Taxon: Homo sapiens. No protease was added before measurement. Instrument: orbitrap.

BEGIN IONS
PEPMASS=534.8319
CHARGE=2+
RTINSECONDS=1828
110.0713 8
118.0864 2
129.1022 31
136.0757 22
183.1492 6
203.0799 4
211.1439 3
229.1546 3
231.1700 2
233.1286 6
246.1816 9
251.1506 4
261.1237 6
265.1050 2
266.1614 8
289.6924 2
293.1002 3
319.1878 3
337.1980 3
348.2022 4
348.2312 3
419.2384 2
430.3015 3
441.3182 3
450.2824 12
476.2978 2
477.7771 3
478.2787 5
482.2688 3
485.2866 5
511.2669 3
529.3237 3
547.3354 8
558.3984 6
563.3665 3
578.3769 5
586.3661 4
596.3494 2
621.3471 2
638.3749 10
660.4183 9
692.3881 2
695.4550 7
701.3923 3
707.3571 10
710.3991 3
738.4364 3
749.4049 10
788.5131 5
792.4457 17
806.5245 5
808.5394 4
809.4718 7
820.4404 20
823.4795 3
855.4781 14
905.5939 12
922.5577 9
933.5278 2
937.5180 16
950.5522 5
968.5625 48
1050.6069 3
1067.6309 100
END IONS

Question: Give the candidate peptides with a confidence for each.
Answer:
* YPLHKAIKV (confidence 0.99)

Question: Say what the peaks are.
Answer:
- 110.0713: imm H
- 118.0864: y1
- 136.0757: imm Y
- 229.1546: y2-17
- 233.1286: a2
- 246.1816: y2
- 261.1237: b2
- 348.2312: y6^2
- 430.3015: y4
- 476.2978: b8^2
- 511.2669: b4
- 558.3984: y5
- 621.3471: b5-18
- 692.3881: b6-18
- 695.4550: y6
- 710.3991: b6
- 808.5394: y7
- 823.4795: b7
- 905.5939: y8
Likely co-fragmented peptide: LPRDRQALV, charge 2, m/z 534.32; its peaks: b2 211.1439, y2 231.1700, b4 482.2688, y5 586.3661, b5 638.3749, y6 701.3923, b8 950.5522